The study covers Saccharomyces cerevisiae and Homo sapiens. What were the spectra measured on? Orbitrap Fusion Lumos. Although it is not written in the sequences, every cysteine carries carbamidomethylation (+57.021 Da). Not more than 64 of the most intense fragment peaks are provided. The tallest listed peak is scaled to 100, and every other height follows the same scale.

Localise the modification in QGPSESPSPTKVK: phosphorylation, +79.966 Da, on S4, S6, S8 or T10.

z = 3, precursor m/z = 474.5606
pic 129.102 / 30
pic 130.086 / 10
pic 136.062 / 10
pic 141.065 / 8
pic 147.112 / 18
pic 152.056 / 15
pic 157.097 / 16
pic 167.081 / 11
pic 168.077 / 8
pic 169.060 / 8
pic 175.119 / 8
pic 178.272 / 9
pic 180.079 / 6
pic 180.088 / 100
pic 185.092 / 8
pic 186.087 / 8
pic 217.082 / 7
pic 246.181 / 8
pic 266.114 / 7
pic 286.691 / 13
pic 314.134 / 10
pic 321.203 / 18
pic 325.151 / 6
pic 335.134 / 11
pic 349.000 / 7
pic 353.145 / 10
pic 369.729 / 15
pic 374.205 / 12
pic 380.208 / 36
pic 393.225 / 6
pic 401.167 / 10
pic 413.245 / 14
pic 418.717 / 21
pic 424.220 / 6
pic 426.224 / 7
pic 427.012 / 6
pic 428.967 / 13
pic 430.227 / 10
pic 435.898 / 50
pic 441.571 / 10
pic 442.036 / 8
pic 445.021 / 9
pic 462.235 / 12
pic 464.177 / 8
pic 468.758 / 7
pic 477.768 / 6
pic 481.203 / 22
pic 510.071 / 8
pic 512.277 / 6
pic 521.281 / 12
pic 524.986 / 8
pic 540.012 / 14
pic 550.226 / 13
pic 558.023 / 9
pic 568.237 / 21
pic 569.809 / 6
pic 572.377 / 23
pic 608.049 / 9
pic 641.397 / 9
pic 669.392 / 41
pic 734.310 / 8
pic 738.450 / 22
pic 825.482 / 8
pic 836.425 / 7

For y7^2+ at 418.717 and y7 at 836.425, S8 gives a match and placement on S6 gives none. For y5^2+ at 286.691 and y5 at 572.377, S8 gives a match and placement on T10 gives none. The fragment evidence, y7^2+ at 418.717, y8^2+ at 462.235 and y7 at 836.425, agrees with S8 but not with S4. Site: S8. Peptide: QGPSESPS(+79.97)PTKVK.

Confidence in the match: 0.99
Fragment ions:
ion	m/z
y1	147.11
y2	246.18
y5	572.38
y5^2+	286.69
y7	836.43
y7^2+	418.72
y8^2+	462.24
b2	186.09
y1-H2O	129.10
y1-NH3	130.09
y6-H3PO4	641.40
y6-H3PO4^2+	321.20
y7-H3PO4	738.45
y7-H3PO4^2+	369.73
y8-H3PO4	825.48
y8-H3PO4^2+	413.25
y9-H3PO4^2+	477.77
y10-H3PO4^2+	521.28
y11-H3PO4^2+	569.81
b2-H2O	168.08
b2-NH3	169.06
b3-NH3	266.11
b4-NH3	353.15
b5-H2O	481.20
b6-H2O	568.24
PSE internal	314.13
PSES internal	401.17